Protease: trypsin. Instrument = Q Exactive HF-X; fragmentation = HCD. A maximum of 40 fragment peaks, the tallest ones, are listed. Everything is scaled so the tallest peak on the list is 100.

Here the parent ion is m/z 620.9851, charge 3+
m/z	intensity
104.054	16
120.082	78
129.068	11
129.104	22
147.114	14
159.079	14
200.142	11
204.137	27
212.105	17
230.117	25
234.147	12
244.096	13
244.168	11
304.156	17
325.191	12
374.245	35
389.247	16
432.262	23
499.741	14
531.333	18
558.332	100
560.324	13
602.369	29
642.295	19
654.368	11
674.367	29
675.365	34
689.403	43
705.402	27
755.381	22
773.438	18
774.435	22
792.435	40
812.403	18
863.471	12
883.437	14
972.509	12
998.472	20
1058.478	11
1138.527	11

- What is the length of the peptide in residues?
  A total of 17 residues.

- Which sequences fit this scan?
  LFHEDIGADASFPNLSK, probability 0.99

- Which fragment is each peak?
  120.082  F immonium
129.068  GA internal
129.104  y1-H2O
147.114  y1
159.079  AS internal
212.105  PN internal
234.147  y2
244.096  GAD internal
325.191  PNL internal
499.741  b9 2+
558.332  y5
642.295  b5
705.402  y6
755.381  b6
792.435  y7
812.403  b7
863.471  y8
883.437  b8
998.472  b9
1138.527  b11-H2O

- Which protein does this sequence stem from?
  Isoleucine--tRNA ligase (ileS, A0AB35FYW9, Leuconostoc gelidum), residues 895 to 911.

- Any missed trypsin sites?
  Missed cleavages: none.

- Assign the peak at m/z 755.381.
  You are looking at b6 at m/z 755.381, which corresponds to the first 6 residues (LFHEDI), charge 1+.

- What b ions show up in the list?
  b5, b6, b7, b8 and b9.